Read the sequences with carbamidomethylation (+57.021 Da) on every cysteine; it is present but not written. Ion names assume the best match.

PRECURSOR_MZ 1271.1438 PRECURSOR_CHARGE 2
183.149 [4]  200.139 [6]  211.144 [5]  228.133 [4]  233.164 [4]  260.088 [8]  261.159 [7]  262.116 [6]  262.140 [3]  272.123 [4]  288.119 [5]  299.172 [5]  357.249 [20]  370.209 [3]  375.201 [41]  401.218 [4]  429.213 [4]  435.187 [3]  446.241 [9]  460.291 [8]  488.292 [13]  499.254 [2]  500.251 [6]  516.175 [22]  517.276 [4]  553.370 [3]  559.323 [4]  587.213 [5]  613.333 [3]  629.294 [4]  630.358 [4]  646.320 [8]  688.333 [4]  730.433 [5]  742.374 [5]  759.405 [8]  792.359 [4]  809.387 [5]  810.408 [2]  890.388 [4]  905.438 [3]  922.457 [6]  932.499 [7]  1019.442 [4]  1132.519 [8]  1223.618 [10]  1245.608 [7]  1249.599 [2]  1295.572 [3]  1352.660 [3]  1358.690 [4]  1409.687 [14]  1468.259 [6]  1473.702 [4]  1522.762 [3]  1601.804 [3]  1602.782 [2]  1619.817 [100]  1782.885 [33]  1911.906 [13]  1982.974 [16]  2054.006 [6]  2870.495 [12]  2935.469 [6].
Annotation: 262.140 -> y2 +DK | 730.433 -> y6 | 932.499 -> y8 +SD | 1223.618 -> y10 +YQ | 1352.660 -> y11 +E | 1409.687 -> y12 +G | 1522.762 -> y13 +I | 1619.817 -> y14 +P | 810.408 -> y14²⁺ | 1782.885 -> y15 +Y | 1911.906 -> y16 +E | 1982.974 -> y17 +A | 261.159 -> b2 +IF | 375.201 -> b3 +N | 488.292 -> b4 +I | 559.323 -> b5 +A | 630.358 -> b6 +A | 759.405 -> b7 +E | 922.457 -> b8 +Y | 2054.006 -> b18 | 1601.804 -> y14-H2O | 1602.782 -> y14-NH3 | 613.333 -> b6-NH3 | 742.374 -> b7-NH3 | 905.438 -> b8-NH3 | 233.164 -> a2 | 460.291 -> a4 | 183.149 -> internal-PI-CO | 200.139 -> internal-NI-CO | 211.144 -> internal-PI | 228.133 -> internal-NI | 272.123 -> internal-AAE | 299.172 -> internal-NIA | 370.209 -> internal-NIAA | 435.187 -> internal-AAEY | 446.241 -> internal-FNIA | 688.333 -> internal-PIGEYQ
Peptide matches: {"IFNIAAEYPIGEYQSDELLLDK": "almost certain, 99%"}
Modifications: none; Formula: C117H177N25O38; Mass error: +1.7 ppm; Precursor neutral mass: 2540.273 Da; Residues the ladder does not order: I1-F2, Y13-Q14, S15-D16, E17-L18, D21-K22

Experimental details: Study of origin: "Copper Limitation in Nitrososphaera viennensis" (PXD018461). Sample: Nitrososphaera viennensis EN76. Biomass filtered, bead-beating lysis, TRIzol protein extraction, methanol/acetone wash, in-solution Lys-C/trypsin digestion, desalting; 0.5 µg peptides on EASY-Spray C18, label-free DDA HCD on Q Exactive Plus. The sample: strain: EN76; material: cells; treatment: copper limitation (TETA chelator); time: 13 days; extract: TRIzol protein extract. Proteolytic enzyme: trypsin. Source instrument: Q Exactive Plus. Note that fragments of known charge are reported as if singly charged.